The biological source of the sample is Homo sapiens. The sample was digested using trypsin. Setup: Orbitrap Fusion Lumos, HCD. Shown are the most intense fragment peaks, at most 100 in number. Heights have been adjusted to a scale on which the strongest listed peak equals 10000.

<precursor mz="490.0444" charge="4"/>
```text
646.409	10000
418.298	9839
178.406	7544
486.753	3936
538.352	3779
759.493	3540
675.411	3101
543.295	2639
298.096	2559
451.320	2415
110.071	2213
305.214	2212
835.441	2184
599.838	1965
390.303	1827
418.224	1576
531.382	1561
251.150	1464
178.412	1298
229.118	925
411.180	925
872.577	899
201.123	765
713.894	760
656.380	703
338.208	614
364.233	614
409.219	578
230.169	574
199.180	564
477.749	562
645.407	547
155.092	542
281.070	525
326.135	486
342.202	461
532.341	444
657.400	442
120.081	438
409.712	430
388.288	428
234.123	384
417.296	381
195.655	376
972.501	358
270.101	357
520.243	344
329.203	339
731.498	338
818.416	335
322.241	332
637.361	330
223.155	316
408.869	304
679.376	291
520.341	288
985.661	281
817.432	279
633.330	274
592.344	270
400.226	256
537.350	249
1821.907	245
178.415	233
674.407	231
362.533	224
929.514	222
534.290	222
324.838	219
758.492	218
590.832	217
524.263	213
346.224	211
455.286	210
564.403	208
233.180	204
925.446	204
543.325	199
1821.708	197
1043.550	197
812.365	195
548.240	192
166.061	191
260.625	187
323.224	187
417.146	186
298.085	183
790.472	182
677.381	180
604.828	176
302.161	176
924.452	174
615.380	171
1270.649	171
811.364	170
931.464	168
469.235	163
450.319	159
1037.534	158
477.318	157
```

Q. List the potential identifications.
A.
  (+304.21)-IIDLLLHC(+57.02)HSK(+304.21) (0.99)

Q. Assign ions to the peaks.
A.
imm H	110.071
internal ID-CO	201.123
internal LH-CO	223.155
internal ID	229.118
internal LH	251.150
internal HC(+57.02)-CO	270.101
internal HC(+57.02)	298.096
tag ion	305.214
y(5)³⁺	324.838
y(3)-H2O²⁺	329.203
y(3)²⁺	338.208
internal IDL	342.202
y(6)³⁺	362.533
internal LLH	364.233
a(1)	390.303
y(7)³⁺	400.226
y(4)-H2O²⁺	409.219
y(4)-NH3²⁺	409.712
internal LHC(+57.02)	411.180
y(4)²⁺	418.224
b(1)	418.298
y(1)	451.320
internal IDLL	455.286
internal LLLH	477.318
y(5)-H2O²⁺	477.749
y(5)²⁺	486.753
y(2)-H2O	520.341
internal LLHC(+57.02)	524.263
b(2)	531.382
y(6)-H2O²⁺	534.290
y(2)	538.352
y(6)²⁺	543.295
internal LHC(+57.02)H	548.240
y(7)-H2O²⁺	590.832
y(7)²⁺	599.838
b(3)	646.409
y(8)²⁺	656.380
y(3)-H2O	657.400
y(3)	675.411
y(9)²⁺	713.894
a(4)	731.498
b(4)	759.493
y(4)-H2O	817.432
y(4)-NH3	818.416
y(4)	835.441
b(5)	872.577
y(5)	972.501
b(6)	985.661

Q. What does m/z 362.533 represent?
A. For m/z 362.533, the assignment is y(6)³⁺: the last 6 residues (LHCHSK), charge 3+.

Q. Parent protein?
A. Ubiquitin carboxyl-terminal hydrolase 9X (USP9X, Q93008), residues 1316 to 1326.

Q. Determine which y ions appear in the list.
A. y1, y2, y3, y4, y5, y6, y7, y8 and y9.